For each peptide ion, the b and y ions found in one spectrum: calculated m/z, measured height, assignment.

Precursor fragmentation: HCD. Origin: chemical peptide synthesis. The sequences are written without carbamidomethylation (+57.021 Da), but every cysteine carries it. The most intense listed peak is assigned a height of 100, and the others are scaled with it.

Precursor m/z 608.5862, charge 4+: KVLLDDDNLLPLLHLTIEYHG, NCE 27
213.10 ... 3 y2
341.25 ... 1 b3
376.16 ... 2 y3
431.57 ... 9 y11^3+
454.34 ... 2 b4
457.23 ... 3 b8^2+
469.27 ... 2 y12^3+
485.24 ... 2 y8^2+
513.78 ... 4 b9^2+
541.79 ... 3 y9^2+
569.37 ... 1 b5
598.33 ... 2 y10^2+
618.29 ... 1 y5
646.85 ... 100 y11^2+
684.39 ... 1 b6
703.40 ... 19 y12^2+
719.34 ... 3 y6
759.94 ... 3 y13^2+
799.42 ... 3 b7
832.42 ... 2 y7
913.46 ... 16 b8
969.48 ... 3 y8
1026.55 ... 18 b9
1082.56 ... 1 y9
1139.63 ... 1 b10

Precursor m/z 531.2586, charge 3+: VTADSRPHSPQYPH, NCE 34
156.08 ... 42 y1
201.12 ... 22 b2
253.13 ... 100 y2
321.16 ... 6 y5^2+
364.67 ... 1 y6^2+
416.19 ... 12 y3
432.72 ... 1 b8^2+
476.24 ... 2 b9^2+
481.73 ... 1 y8^2+
544.25 ... 3 y4
588.79 ... 5 b11^2+
603.29 ... 33 y10^2+
630.32 ... 1 b6
641.30 ... 16 y5
660.81 ... 15 y11^2+
670.32 ... 2 b12^2+
696.33 ... 38 y12^2+
728.34 ... 5 y6
746.85 ... 38 y13^2+
864.43 ... 2 b8
951.46 ... 1 b9
962.45 ... 5 y8

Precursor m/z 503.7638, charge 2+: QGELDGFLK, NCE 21
147.11 ... 33 y1
186.09 ... 6 b2
260.20 ... 19 y2
315.13 ... 8 b3
346.70 ... 5 y6^2+
407.27 ... 5 y3
428.21 ... 2 b4
464.29 ... 73 y4
543.24 ... 3 b5
579.31 ... 100 y5
692.40 ... 40 y6
747.33 ... 2 b7
821.44 ... 12 y7
860.41 ... 3 b8
878.46 ... 13 y8

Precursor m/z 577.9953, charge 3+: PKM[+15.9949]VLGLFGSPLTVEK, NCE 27
147.11 ... 4 y1
226.15 ... 4 b2
276.16 ... 5 y2
293.18 ... 1 b5^2+
321.69 ... 2 b6^2+
343.71 ... 46 y6^2+
373.19 ... 2 b3
375.22 ... 4 y3
378.23 ... 17 b7^2+
387.22 ... 14 y7^2+
451.76 ... 7 b8^2+
472.26 ... 5 b4
476.27 ... 12 y4
480.27 ... 15 b9^2+
489.27 ... 18 y9^2+
523.79 ... 7 b10^2+
545.81 ... 1 y10^2+
585.34 ... 9 b5
589.36 ... 8 y5
642.36 ... 24 b6
686.41 ... 90 y6
755.45 ... 46 b7
773.44 ... 29 y7
817.96 ... 1 y15^2+
830.46 ... 100 y8
902.52 ... 7 b8
959.54 ... 12 b9
977.53 ... 37 y9
1046.57 ... 6 b10
1147.64 ... 4 y11

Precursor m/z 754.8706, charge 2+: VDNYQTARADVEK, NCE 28
147.11 ... 35 y1
215.10 ... 8 b2
276.16 ... 29 y2
329.15 ... 25 b3
375.22 ... 33 y3
490.25 ... 5 y4
492.21 ... 7 b4
509.27 ... 3 y9^2+
561.29 ... 5 y5
567.76 ... 9 b10^2+
590.80 ... 13 y10^2+
617.30 ... 3 b11^2+
620.27 ... 3 b5
647.82 ... 100 y11^2+
681.82 ... 3 b12^2+
705.34 ... 33 y12^2+
717.39 ... 8 y6
788.43 ... 11 y7
889.47 ... 31 y8
948.45 ... 5 b8
1017.53 ... 26 y9
1019.49 ... 6 b9
1134.52 ... 47 b10
1180.60 ... 10 y10
1233.59 ... 24 b11
1294.64 ... 5 y11
1362.63 ... 32 b12
1409.67 ... 2 y12

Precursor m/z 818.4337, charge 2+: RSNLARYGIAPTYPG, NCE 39
173.09 ... 100 y2
336.16 ... 13 y3
358.18 ... 5 b3
459.75 ... 7 b8^2+
471.27 ... 5 b4
516.29 ... 7 b9^2+
534.26 ... 5 y5
542.30 ... 5 b5
551.81 ... 10 b10^2+
600.34 ... 5 b11^2+
650.86 ... 7 b12^2+
732.39 ... 5 b13^2+
918.49 ... 3 b8
1031.57 ... 3 b9
1392.73 ... 4 y13
1479.76 ... 5 y14

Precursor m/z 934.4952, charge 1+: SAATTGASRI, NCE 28
230.11 ... 11 b3
331.16 ... 26 b4
489.23 ... 20 b6
503.29 ... 12 y5
560.27 ... 18 b7
604.34 ... 13 y6
647.30 ... 14 b8
776.43 ... 12 y8
803.40 ... 100 b9

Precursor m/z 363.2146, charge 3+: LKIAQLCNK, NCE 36
147.11 ... 34 y1
242.19 ... 60 b2
261.16 ... 90 y2
355.27 ... 38 b3
421.19 ... 100 y3
426.31 ... 4 b4
534.27 ... 36 y4
554.37 ... 5 b5
733.37 ... 21 y6
846.45 ... 5 y7

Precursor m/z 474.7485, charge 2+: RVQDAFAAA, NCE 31
161.09 ... 38 y2
232.13 ... 3 y3
250.13 ... 2 b4^2+
285.65 ... 8 b5^2+
359.19 ... 3 b6^2+
384.24 ... 2 b3
394.71 ... 3 b7^2+
499.26 ... 25 b4
570.30 ... 64 b5
717.37 ... 92 b6
788.40 ... 100 b7
859.44 ... 10 b8

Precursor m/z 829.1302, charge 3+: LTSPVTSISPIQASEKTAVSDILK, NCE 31
147.11 ... 13 y1
187.14 ... 11 y3^2+
215.14 ... 10 b2
260.20 ... 15 y2
302.17 ... 5 b3
373.28 ... 10 y3
399.22 ... 2 b4
488.31 ... 2 y4
498.29 ... 6 b5
575.34 ... 11 y5
599.34 ... 3 b6
674.41 ... 2 y6
686.37 ... 7 b7
695.38 ... 8 y13^2+
745.45 ... 7 y7
751.92 ... 2 y14^2+
800.45 ... 62 y15^2+
843.97 ... 78 y16^2+
846.49 ... 13 y8
900.51 ... 27 y17^2+
944.03 ... 49 y18^2+
974.59 ... 8 y9
994.55 ... 100 y19^2+
1044.08 ... 17 y20^2+
1092.61 ... 20 y21^2+
1103.63 ... 2 y10
1136.13 ... 9 y22^2+
1190.66 ... 14 y11
1261.70 ... 16 y12
1389.76 ... 11 y13
1599.90 ... 16 y15
1686.93 ... 9 y16